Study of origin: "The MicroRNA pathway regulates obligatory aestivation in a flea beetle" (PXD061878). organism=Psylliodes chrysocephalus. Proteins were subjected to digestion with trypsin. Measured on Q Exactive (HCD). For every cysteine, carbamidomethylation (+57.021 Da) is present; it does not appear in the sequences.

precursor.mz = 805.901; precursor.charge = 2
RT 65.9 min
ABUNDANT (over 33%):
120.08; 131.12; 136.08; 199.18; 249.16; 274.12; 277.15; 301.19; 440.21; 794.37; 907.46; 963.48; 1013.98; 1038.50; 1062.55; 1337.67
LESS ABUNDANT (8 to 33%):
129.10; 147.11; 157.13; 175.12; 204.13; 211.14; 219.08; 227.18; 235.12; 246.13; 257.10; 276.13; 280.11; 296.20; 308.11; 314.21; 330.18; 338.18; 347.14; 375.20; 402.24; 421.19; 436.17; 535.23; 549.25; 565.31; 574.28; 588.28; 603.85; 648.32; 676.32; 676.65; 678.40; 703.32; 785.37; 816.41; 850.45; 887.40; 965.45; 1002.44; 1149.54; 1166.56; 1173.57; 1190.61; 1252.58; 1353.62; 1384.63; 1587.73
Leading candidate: LCFQVFLEGDTPGK
Conf.: 0.99
Modified residues: only the fixed ones
Formula: C73H111N17O22S
Theoretical neutral mass: 1609.7810 Da
Intensity explained: 40%
Cleavages seen: 11 of 13
Protein: RHD domain-containing protein (PSYICH_LOCUS1164, A0A9P0CCG8)
Location: 235-248
Organism: Psylliodes chrysocephalus
Precursor neutral mass: 1609.787 Da
Order not fixed by the main ion series: L1-C2, G9-D10
Peak assignments: immonium F 120.08 | y1-H2O+ 129.10 | y1+ 147.11 | y2+ 204.13 | a2+ 246.13 | b2+ 274.12 | y3+ 301.19 | int(FQV) 375.20 | y4+ 402.24 | b3+ 421.19 | int(CFQ) 436.17 | int(CFQV) 535.23 | b4+ 549.25 | y6+ 574.28 | b5+ 648.32 | y7+ 703.32 | y8+ 816.41 | y9+ 963.48 | y10+ 1062.55 | y11-NH3+ 1173.57 | y11+ 1190.61 | y12+ 1337.67